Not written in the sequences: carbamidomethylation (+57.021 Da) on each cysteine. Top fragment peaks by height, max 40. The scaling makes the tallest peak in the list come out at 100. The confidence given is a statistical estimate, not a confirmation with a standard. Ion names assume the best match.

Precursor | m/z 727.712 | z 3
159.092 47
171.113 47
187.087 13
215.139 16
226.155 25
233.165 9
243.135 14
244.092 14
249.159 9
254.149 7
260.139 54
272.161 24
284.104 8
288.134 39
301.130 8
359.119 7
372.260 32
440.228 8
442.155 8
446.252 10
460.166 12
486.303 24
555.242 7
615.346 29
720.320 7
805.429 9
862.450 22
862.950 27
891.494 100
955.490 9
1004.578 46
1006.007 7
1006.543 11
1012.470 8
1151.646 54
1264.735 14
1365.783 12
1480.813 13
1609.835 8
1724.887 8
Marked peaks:
y3 +PKK	372.260
y4 +N	486.303
y5 +E	615.346
y7 +YL	891.494
y7^2+	446.252
y8 +I	1004.578
y9 +F	1151.646
y10 +L	1264.735
y11 +T	1365.783
y12 +D	1480.813
y13 +E	1609.835
y13^2+	805.429
y14^2+ +N	862.450
y15^2+ +W	955.490
y16^2+ +T	1006.007
b2 +GI	171.113
b3 +T	272.161
b3-18	254.149
b4-18	440.228
b9-18	1012.470
int. IT	215.139
int. PK	226.155
int. LE	243.135
int. NE	244.092
int. TW-28	260.139
int. TW	288.134
int. WN	301.130
int. NED	359.119
int. NEDT	460.166
imm W	159.092
y14^2+ isotope	862.950
Possible identities:
  GITWNEDTLFIYLENPKK [secure]
Mods: none | Calculated mass: 2180.1154 Da | Bond coverage: 13 of 17

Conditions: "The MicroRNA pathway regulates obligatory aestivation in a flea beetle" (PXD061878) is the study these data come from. The origin of the sample is Psylliodes chrysocephalus. Recorded for this sample: material: whole body, adult females (pool of 4). The protease used was trypsin. Spectra were acquired by HCD fragmentation; the instrument was Q Exactive.